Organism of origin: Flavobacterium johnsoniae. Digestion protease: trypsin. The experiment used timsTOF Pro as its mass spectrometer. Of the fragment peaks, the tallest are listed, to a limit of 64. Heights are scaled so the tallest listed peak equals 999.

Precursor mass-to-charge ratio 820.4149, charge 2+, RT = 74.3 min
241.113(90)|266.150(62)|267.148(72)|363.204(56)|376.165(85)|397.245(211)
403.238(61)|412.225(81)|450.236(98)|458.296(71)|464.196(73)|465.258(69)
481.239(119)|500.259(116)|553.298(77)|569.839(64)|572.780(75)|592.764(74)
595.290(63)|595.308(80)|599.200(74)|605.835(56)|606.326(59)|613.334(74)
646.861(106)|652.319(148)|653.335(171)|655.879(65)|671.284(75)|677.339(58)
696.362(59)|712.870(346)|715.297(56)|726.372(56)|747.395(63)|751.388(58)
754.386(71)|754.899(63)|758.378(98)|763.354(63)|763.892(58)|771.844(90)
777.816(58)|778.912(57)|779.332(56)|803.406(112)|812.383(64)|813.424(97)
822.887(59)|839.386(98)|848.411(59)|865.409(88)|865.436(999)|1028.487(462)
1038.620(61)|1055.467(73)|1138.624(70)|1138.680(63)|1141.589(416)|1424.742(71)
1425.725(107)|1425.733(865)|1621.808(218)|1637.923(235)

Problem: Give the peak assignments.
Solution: int. PSVL 397.25 | b5-18 481.24 | y4 595.29 | b6-17 595.31 | y5 652.32 | y13^2 712.87 | y6 751.39 | y14-18^2 754.39 | b7-17 758.38 | y8-17 848.41 | y8 865.44 | y9 1028.49 | y10 1141.59 | y13 1424.74

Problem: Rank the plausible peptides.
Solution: NTPSVLYGGVGFSWR
Probability correct: 0.99

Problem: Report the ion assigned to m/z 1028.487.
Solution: The ion observed at m/z 1028.487 is y9. It represents the last 9 residues (YGGVGFSWR), charge 1+.

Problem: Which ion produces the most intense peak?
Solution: It is y8 at m/z 865.436: the last 8 residues (GGVGFSWR), charge 1+.